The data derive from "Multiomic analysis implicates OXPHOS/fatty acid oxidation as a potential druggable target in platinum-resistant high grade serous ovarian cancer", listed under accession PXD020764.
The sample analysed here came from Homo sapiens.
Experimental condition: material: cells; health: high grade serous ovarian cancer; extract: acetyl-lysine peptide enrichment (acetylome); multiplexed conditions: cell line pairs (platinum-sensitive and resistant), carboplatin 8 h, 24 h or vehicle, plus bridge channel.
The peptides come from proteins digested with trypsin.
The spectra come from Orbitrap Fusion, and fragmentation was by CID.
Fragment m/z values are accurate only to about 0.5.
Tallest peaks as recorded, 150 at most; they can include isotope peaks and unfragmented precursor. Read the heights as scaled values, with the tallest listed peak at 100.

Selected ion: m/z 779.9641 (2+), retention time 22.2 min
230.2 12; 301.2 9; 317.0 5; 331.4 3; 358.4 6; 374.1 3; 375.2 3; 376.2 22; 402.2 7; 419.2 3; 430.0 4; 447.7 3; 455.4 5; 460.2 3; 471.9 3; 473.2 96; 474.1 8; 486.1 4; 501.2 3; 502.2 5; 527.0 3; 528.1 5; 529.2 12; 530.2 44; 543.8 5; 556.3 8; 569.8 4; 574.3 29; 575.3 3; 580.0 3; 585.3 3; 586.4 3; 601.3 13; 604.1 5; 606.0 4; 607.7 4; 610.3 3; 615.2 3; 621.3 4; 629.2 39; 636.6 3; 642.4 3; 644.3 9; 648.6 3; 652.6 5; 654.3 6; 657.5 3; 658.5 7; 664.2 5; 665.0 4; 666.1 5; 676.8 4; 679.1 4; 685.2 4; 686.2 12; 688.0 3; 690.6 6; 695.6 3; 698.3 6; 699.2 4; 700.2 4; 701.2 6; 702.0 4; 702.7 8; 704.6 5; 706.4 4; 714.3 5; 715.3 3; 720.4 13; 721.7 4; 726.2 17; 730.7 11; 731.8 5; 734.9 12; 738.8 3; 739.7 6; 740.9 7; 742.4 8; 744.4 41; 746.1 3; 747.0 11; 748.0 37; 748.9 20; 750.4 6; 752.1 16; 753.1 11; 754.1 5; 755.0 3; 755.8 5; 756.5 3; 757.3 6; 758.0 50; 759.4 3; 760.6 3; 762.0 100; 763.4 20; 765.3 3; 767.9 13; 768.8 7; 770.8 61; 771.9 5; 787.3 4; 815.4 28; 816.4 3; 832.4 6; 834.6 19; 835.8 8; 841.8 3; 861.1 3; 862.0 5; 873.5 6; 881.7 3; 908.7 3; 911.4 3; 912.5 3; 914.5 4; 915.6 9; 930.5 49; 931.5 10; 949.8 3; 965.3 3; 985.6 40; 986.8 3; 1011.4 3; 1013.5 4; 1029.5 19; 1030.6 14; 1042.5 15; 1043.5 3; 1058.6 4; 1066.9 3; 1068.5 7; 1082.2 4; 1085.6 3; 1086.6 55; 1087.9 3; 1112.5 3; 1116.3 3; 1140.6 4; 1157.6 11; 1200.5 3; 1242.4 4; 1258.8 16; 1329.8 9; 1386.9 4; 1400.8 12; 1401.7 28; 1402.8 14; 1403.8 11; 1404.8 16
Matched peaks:
y(1) +K[TMT6plex]	376.2
y(2) +P	473.2
y(3) +T	574.3
y(4) +K[Acetyl]	744.4
y(5) +E	873.5
y(6) +G	930.5
y(7) +V	1029.5
y(8) +Q	1157.6
y(9) +T	1258.8
b(1) +[TMT6plex]-A	301.2
b(2) +T	402.2
b(3) +Q	530.2
b(4) +V	629.2
b(5) +G	686.2
b(6) +E	815.4
b(7) +K[Acetyl]	985.6
b(8) +T	1086.6
y(3)-H2O	556.3
y(8)-NH3	1140.6
b(8)-H2O	1068.5
a(2)	374.1
a(4)	601.3
precursor-H2O++	770.8
y(2) iso1	474.1
y(3) iso1	575.3
b(6) iso1	816.4
y(6) iso1	931.5
y(7) iso1	1030.6
Proposed peptide: [TMT6plex]-ATQVGEK[Acetyl]TPK[TMT6plex] (very strong)
Modified residues: a TMT 6/10/11-plex tag on the N-terminus, acetylation on K7 and a TMT 6/10/11-plex tag on K10; Elemental formula: C63[13C]8H121N15[15N]2O21; Share of listed intensity explained: 42%; From protein: Vasodilator-stimulated phosphoprotein (VASP, P50552); Location: 277-286; Neutral mass: 1557.914 Da; Residues whose order the peaks leave open: none